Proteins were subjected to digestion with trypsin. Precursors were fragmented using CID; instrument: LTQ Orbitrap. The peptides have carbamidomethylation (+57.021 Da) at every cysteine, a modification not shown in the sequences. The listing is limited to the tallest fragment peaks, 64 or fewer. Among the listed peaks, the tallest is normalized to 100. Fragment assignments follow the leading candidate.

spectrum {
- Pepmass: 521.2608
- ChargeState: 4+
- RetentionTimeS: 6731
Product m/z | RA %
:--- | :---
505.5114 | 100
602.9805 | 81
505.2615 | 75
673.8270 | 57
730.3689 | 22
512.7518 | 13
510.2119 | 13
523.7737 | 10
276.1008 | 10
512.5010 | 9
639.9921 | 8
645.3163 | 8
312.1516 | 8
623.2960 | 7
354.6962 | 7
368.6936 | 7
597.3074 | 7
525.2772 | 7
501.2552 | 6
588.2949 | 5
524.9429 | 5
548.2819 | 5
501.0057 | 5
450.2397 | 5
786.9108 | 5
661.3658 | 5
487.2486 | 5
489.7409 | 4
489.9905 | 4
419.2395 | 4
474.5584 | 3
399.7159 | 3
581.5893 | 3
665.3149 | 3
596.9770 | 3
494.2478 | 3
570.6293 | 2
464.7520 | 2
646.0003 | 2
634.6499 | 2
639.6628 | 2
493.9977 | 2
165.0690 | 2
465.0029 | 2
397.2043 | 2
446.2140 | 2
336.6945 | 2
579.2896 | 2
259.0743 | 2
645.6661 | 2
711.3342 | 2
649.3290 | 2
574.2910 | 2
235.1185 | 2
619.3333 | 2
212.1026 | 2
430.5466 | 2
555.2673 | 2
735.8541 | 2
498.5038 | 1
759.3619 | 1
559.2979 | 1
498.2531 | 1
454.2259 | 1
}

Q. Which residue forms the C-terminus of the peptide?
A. Residue: arginine (R).

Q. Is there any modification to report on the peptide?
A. Yes, specifically oxidation on M1.

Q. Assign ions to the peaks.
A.
- 212.10: b2-64
- 235.12: int PH
- 259.07: b2-17
- 276.10: b2
- 312.15: b5(2+)
- 368.69: b6(2+)
- 397.20: b7(2+)
- 399.72: y6(2+)
- 419.24: y3
- 430.55: y10(3+)
- 446.21: b4-64
- 450.24: y7(2+)
- 454.23: b8(2+)
- 474.56: b12(3+)
- 487.25: y12(3+)
- 505.26: parent-64(4+)
- 505.51: parent-64(4+) 13C
- 510.21: b4
- 523.77: y8(2+)
- 524.94: y13(3+)
- 525.28: y13(3+) 13C
- 548.28: y4
- 555.27: b14(3+)
- 559.30: b5-64
- 570.63: y14(3+)
- 579.29: y9-18(2+)
- 588.29: y9(2+)
- 602.98: y15(3+)
- 623.30: b5
- 645.32: y10(2+)
- 645.67: y16(3+)
- 646.00: y16(3+) 13C
- 661.37: y5
- 665.31: y11-17(2+)
- 673.83: y11(2+)
- 711.33: b12(2+)
- 730.37: y12(2+)
- 759.36: b13-17(2+)
- 786.91: y13(2+)

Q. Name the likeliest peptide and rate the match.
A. M[+15.9949]QPHLLGNEFTHLEFPR - near certain

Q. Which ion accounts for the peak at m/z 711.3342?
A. At m/z 711.3342: b12(2+), corresponding to the first 12 residues (MQPHLLGNEFTH), charge 2+.